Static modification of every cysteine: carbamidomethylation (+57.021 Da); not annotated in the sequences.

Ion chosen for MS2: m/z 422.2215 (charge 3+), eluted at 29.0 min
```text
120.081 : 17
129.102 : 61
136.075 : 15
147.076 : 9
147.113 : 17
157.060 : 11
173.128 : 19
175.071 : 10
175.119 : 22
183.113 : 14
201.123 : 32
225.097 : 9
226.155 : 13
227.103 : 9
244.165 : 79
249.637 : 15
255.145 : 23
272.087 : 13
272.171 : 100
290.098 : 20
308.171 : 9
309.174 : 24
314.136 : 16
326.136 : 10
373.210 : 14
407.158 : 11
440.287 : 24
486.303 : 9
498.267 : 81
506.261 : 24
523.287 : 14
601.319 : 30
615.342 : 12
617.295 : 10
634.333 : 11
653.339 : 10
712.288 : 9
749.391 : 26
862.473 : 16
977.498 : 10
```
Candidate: ISSDLDGHPVPK (prob. 99%)
Formula: C55H89N15O19; Monoisotopic mass: 1263.6459 Da; Precursor mass error: -2.6 ppm; Matched intensity: 42%; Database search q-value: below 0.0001; Source protein: Transketolase (TKT, P29401); Observed mass: 1263.643 Da; Residues whose order the peaks leave open: I1-S2, D6-H8, P9-V10
Peak annotations:
```text
120.081 : 17 "none"
129.102 : 61 "y1-H2O"
136.075 : 15 "none"
147.076 : 9 "none"
147.113 : 17 "y1"
157.060 : 11 "none"
173.128 : 19 "a2"
175.071 : 10 "none"
175.119 : 22 "none"
183.113 : 14 "b2-H2O"
201.123 : 32 "b2"
225.097 : 9 "none"
226.155 : 13 "y2-H2O"
227.103 : 9 "none"
244.165 : 79 "y2"
249.637 : 15 "none"
255.145 : 23 "none"
272.087 : 13 "int SSD-H2O"
272.171 : 100 "none"
290.098 : 20 "int SSD"
308.171 : 9 "none"
309.174 : 24 "y6-NH3++"
314.136 : 16 "none"
326.136 : 10 "none"
373.210 : 14 "none"
407.158 : 11 "none"
440.287 : 24 "y4"
486.303 : 9 "none"
498.267 : 81 "none"
506.261 : 24 "none"
523.287 : 14 "none"
601.319 : 30 "none"
615.342 : 12 "none"
617.295 : 10 "none"
634.333 : 11 "none"
653.339 : 10 "none"
712.288 : 9 "none"
749.391 : 26 "y7"
862.473 : 16 "y8"
977.498 : 10 "y9"
```

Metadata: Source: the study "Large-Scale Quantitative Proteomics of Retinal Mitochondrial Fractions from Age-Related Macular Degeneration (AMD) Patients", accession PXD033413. Material from Homo sapiens was analysed. Digestion was done with trypsin. The measurements were made on Orbitrap Fusion Lumos.